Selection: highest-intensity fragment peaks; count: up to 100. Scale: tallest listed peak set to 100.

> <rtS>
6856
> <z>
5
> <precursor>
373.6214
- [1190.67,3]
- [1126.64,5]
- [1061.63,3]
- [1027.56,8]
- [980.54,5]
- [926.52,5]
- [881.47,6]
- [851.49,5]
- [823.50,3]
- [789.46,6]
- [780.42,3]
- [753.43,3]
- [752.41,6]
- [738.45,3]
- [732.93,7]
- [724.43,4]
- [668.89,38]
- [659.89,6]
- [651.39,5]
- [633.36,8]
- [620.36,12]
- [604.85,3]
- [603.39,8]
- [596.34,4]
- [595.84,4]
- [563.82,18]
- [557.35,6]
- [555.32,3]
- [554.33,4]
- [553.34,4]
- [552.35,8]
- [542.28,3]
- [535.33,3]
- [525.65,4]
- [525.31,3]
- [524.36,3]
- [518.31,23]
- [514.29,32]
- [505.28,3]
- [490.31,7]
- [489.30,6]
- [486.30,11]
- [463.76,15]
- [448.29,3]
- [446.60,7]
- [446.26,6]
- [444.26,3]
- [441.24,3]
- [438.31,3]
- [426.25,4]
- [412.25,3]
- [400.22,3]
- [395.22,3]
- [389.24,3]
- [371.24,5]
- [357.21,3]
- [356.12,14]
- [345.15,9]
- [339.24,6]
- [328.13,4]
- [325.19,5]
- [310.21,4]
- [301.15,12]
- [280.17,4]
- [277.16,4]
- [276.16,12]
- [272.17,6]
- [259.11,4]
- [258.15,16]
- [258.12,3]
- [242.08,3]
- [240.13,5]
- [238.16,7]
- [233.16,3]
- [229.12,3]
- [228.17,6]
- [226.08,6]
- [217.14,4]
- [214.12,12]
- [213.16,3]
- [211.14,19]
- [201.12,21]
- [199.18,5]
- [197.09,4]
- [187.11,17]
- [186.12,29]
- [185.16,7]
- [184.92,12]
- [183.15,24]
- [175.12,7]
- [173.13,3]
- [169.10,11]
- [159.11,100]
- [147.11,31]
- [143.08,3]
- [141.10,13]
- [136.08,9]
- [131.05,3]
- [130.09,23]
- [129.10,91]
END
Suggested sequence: SVNVKPLVTHRFPLEK
How sure: 99%
Could also be: none close
Modifications: none | Chemical formula: C86H142N24O22 | Monoisotopic mass: 1863.0731 Da | Mass error: -1.3 ppm | Intensity explained: 69% | Backbone bonds with an ion: 14 of 15 | Protein match: Sorbitol dehydrogenase (SORD, Q00796) | Residues: 315-330 | Residues the ladder does not order: S1-V2
Fragment matches:
  129.10 y1-H2O
  130.09 y1-NH3
  147.11 y1
  159.11 a2
  169.10 b2-H2O
  173.13 internal VT-CO
  183.15 internal PL-CO
  185.16 internal LV-CO
  186.12 internal VN-CO
  187.11 b2
  201.12 internal VT
  211.14 internal PL
  213.16 internal LV
  214.12 internal VN
  228.17 internal VK
  258.15 y2-H2O
  276.16 y2
  301.15 b3
  310.21 internal PLV
  339.24 internal KPL
  389.24 y3
  400.22 b4
  438.31 internal VKPL
  441.24 internal HRF
  446.26 y11³⁺
  446.60 y11³⁺ 13C
  463.76 y7²⁺
  486.30 y4
  505.28 y8-H2O²⁺
  514.29 y8²⁺
  542.28 internal THRF
  563.82 y9²⁺
  620.36 y10²⁺
  633.36 y5
  659.89 y11-H2O²⁺
  668.89 y11²⁺
  724.43 y12-NH3²⁺
  732.93 y12²⁺
  738.45 b7
  789.46 y6
  926.52 y7
  1027.56 y8
  1126.64 y9

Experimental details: organism=Homo sapiens. Sample details: material: high-grade serous ovarian tumour tissue; clinical group: high-grade serous ovarian cancer. Proteins were proteolysed with trypsin. The data were collected using HCD fragmentation.